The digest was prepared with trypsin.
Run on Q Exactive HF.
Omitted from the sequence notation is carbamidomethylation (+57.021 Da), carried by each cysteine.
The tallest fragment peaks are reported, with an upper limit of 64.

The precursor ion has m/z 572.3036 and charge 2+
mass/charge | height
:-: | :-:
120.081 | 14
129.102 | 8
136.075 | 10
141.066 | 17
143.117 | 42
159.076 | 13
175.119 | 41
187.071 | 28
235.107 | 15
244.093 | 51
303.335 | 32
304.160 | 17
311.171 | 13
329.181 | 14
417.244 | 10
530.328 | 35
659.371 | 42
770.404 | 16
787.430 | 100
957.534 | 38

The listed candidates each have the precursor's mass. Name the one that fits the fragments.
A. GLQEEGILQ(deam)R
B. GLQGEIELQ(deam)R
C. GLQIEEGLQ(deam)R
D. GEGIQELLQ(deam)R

Candidate D.

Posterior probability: 0.99
Peak assignments:
- a2, 159.076
- y1, 175.119
- b2, 187.071
- b3, 244.093
- y2, 304.160
- y3, 417.244
- y4, 530.328
- y5, 659.371
- y6-NH3, 770.404
- y6, 787.430
- y8, 957.534